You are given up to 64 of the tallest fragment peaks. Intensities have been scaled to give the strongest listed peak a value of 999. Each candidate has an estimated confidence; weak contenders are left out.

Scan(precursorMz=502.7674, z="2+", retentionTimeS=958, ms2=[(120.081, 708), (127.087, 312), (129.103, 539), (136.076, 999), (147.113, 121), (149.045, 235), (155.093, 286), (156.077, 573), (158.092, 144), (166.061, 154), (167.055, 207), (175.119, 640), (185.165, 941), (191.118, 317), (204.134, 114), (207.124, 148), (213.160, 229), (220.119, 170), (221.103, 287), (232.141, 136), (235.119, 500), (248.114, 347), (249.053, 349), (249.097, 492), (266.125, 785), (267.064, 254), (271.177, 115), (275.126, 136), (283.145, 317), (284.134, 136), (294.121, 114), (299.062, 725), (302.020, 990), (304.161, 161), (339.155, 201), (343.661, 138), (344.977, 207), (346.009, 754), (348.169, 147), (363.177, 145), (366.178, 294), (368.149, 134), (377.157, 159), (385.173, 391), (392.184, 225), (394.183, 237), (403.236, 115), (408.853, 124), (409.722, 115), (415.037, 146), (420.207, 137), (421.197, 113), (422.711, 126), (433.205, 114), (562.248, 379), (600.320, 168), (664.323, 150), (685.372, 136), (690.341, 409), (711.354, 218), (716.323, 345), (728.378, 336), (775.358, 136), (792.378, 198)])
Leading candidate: IVQNM[Oxidation]K[Carbamyl]GR (weak)
Precursor neutral mass: 1003.520 Da
Annotation:
| m/z | ion |
|---|---|
| 175.12 | y1 |
| 232.14 | y2 |
| 664.32 | y5 |
| 792.38 | y6 |
| 213.16 | b2 |
| 158.09 | y1-NH3 |
| 600.32 | y5-CH4SO |
| 728.38 | y6-CH4SO |
| 775.36 | y6-NH3 |
| 185.17 | a2 |

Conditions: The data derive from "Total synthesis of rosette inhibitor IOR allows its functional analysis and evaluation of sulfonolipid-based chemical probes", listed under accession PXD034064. The digest was prepared with trypsin.